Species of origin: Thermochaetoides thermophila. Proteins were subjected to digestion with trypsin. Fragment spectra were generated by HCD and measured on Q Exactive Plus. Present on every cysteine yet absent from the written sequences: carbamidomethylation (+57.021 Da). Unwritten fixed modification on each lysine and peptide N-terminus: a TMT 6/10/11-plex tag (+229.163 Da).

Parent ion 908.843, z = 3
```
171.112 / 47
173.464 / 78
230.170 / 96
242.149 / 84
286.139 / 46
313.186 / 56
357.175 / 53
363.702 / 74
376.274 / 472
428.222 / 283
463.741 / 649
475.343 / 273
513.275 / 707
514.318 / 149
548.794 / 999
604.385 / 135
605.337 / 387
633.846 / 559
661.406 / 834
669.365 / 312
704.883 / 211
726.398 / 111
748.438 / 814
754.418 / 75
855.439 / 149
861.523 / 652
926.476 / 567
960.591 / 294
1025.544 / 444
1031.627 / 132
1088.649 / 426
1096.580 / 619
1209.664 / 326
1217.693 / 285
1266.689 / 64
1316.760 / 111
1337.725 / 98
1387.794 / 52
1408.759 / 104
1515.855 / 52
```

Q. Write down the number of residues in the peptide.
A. Peptide length = 24 residues.

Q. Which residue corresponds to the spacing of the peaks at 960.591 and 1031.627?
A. The observed gap, 71.036, agrees with the residue mass of alanine (A), 71.037.

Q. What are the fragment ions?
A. internal-AV at 171.112, intact tag at 230.170, internal-AVA at 242.149, internal-VQ[Deamidated]G at 286.139, internal-AIGA at 313.186, internal-AVQ[Deamidated]G at 357.175, y(1)+ at 376.274, y(2)+ at 475.343, b(3)+ at 514.318, y(3)+ at 604.385, y(4)+ at 661.406, b(5)+ at 726.398, y(5)+ at 748.438, b(6)+ at 855.439, y(6)+ at 861.523, b(7)+ at 926.476, y(7)+ at 960.591, b(8)+ at 1025.544, y(8)+ at 1031.627, y(9)+ at 1088.649, b(9)+ at 1096.580, b(10)+ at 1209.664, y(10)+ at 1217.693, b(11)+ at 1266.689, y(11)+ at 1316.760, b(12)+ at 1337.725, y(12)+ at 1387.794, b(13)+ at 1408.759, y(14)+ at 1515.855

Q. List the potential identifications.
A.
  AVNPDEAVAIGAAVQ[Deamidated]GAVLSGEVK | near certain, 99%

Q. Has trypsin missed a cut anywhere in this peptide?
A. Missed cleavages: none.

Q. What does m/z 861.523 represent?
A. The annotation at m/z 861.523 is y(6)+, which stands for the last 6 residues (LSGEVK), charge 1+.

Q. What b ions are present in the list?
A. b3, b5, b6, b7, b8, b9, b10, b11, b12 and b13.

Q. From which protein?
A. Iron-sulfur cluster biogenesis chaperone, mitochondrial (CTHT_0033740, G0S5V3, Chaetomium thermophilum), residues 398 to 421.